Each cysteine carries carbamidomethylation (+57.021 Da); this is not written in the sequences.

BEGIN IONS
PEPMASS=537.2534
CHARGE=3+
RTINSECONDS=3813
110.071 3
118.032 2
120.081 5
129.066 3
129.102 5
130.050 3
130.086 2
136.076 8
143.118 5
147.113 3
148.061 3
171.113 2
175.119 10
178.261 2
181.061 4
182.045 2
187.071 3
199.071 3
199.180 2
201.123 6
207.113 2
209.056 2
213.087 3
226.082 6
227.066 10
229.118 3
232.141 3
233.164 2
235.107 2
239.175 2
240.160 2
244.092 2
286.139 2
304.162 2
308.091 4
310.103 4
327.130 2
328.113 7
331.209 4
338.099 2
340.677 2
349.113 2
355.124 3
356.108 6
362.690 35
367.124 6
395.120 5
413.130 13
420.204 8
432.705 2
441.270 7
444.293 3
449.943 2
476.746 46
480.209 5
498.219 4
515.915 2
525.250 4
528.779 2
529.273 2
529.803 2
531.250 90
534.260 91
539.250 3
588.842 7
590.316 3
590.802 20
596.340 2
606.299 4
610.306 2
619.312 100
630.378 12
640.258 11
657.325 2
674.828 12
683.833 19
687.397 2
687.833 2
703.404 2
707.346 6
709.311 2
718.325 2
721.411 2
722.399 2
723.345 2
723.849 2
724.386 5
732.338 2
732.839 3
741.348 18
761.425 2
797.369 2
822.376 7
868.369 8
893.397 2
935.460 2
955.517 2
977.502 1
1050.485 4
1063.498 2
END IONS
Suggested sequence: QN(+0.98)EGIDLDTYRER
Estimated probability: 0.99
Mods: deamidation on N2; Formula: C66H104N20O27; Precursor error: +0.2 ppm; Backbone bonds with an ion: 10 of 12; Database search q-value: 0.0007; From protein: Structural maintenance of chromosomes protein 2 (SMC2, P38989); Protein positions: 955-967; Precursor neutral mass: 1608.738 Da; Residues whose order the peaks leave open: T9-R11
Ion assignments: y1+ 175.119, y2+ 304.162, y5++ 362.690, y6++ 420.204, y7++ 476.746, y8++ 534.260, y9++ 590.802, y10++ 619.312, y11++ 683.833, y12++ 741.348, b2+ 244.092, b12++ 718.325, y4-NH3+ 606.299, y5-NH3+ 707.346, y6-NH3+ 822.376, y7-NH3+ 935.460, y8-NH3+ 1050.485, y8-H2O++ 525.250, y10-H2O++ 610.306, y11-H2O++ 674.828, y12-H2O++ 732.338, y12-NH3++ 732.839, b2-H2O+ 226.082, b2-NH3+ 227.066, b3-H2O+ 355.124, b3-NH3+ 356.108, b4-NH3+ 413.130, b6-H2O+ 640.258, b8-H2O+ 868.369, b12-H2O++ 709.311, prec-H2O+++ 531.250, internal GI-CO 143.118, internal GI 171.113, internal EG 187.071, internal ID-CO 201.123, internal ID 229.118, internal GID 286.139, imm. Y 136.076

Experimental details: The biological material was derived from Saccharomyces cerevisiae. Crosslinking mass spectrometry of recombinant budding yeast proteins to map how the shugoshin Sgo1 binds the condensin subunit Ycg1. Full-length Sgo1 with the condensin holo-complex, and an Sgo1 fragment (350-590) with a Ycg1-Brn1 subcomplex, were crosslinked with BS3 or EDC and the crosslinked bands were digested and analysed. Enzyme: trypsin. Run on Orbitrap Fusion Lumos.